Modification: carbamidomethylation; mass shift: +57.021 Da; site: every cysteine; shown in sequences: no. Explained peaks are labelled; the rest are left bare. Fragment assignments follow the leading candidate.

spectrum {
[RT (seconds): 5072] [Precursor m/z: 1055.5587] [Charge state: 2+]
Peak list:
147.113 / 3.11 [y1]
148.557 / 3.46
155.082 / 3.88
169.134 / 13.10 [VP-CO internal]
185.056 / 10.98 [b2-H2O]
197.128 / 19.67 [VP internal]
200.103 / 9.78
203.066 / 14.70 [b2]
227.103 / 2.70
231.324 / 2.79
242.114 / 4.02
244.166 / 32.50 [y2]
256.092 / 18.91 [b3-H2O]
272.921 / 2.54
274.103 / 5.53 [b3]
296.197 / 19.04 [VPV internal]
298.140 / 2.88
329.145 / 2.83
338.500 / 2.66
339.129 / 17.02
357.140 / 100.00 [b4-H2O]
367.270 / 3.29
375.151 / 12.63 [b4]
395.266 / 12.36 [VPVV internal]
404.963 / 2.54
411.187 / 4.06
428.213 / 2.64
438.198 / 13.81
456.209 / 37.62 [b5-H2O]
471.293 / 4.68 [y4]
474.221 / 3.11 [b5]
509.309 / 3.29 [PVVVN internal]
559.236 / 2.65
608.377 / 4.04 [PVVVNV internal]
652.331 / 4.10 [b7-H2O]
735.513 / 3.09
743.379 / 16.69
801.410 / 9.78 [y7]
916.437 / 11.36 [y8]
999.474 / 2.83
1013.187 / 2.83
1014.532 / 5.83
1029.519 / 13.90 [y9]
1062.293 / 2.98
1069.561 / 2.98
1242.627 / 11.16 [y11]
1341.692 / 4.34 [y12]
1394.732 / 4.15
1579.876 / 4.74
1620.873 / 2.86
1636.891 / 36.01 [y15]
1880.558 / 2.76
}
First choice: DSATVPVVVNVLDTNDNIPK
Confidence in the match: 0.99
Calculated mass: 2109.0954 Da; Share of listed intensity explained: 75%; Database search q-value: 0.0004

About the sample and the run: The digestion used trypsin. Instrument for these spectra: Q Exactive.